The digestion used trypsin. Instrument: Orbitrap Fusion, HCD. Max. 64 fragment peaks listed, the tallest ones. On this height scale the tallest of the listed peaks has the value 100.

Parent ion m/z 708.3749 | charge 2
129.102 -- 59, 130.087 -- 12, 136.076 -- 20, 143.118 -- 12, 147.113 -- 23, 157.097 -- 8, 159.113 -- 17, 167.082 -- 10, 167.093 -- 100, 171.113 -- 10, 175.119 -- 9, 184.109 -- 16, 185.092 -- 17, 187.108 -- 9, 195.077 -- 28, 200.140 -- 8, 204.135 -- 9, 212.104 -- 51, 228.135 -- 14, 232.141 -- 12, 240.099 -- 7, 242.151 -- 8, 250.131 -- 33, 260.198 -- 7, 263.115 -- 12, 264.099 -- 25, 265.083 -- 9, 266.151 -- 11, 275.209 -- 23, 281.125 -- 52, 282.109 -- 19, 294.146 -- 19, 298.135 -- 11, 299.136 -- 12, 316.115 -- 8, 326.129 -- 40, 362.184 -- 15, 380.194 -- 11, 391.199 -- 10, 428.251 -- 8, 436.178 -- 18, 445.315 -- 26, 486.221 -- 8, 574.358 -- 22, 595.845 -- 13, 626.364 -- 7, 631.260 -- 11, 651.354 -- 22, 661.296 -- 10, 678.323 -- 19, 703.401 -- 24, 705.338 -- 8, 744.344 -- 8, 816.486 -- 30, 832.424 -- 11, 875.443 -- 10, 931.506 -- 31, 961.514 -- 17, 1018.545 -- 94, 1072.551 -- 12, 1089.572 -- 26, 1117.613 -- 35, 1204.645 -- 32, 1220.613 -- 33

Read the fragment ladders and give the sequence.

Converting the precursor at m/z 708.3749 (2+) to neutral mass gives 1414.735 Da.

y ladder (C-terminus first), start = water + proton (19.018):
y1 147.113: +128.095 = K
y2 275.209: +128.096 = K
y4 445.315: +170.106 = tentatively A + V, or G + L/I, order unknown
y5 574.358: +129.043 = E
y6 703.401: +129.043 = E
y7 816.486: +113.085 = L/I
y8 931.506: +115.020 = D
y9 1018.545: +87.039 = S
y10 1117.613: +99.068 = V
y11 1204.645: +87.032 = S
Final y -> MH+: 211.10 = tentatively N + P, order unknown

b series from the N-terminal end, starting value H+ (1.007):
b2 212.104: +211.097 = tentatively N + P, order unknown
b3 299.136: +87.032 = S

The steps fix <gap 211.097>SVSDLEE<gap 170.106>KK, where a mass stands for residues that they leave open. L is written for L/I.

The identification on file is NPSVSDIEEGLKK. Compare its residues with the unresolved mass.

Gap 211.097 -> NP (211.096)
Gap 170.106 -> GL (170.106)
Peptide mass: 1414.730 Da (calculated).

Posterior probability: 99%
Matched peaks: 129.102 (y(1)-H2O); 130.087 (y(1)-NH3); 143.118 (internal GL-CO); 147.113 (y(1)); 157.097 (internal PS-CO); 159.113 (internal SV-CO); 167.082 (internal PS-H2O); 171.113 (internal GL); 184.109 (a(2)); 185.092 (internal PS); 187.108 (internal SV); 195.077 (b(2)-NH3); 212.104 (b(2)); 275.209 (y(2)); 281.125 (b(3)-H2O); 282.109 (b(3)-NH3); 299.136 (b(3)); 316.115 (internal EEG); 380.194 (b(4)-H2O); 428.251 (internal EGLK); 445.315 (y(4)); 486.221 (internal PSVSD); 574.358 (y(5)); 651.354 (y(12)^2); 703.401 (y(6)); 816.486 (y(7)); 931.506 (y(8)); 1018.545 (y(9)); 1117.613 (y(10)); 1204.645 (y(11))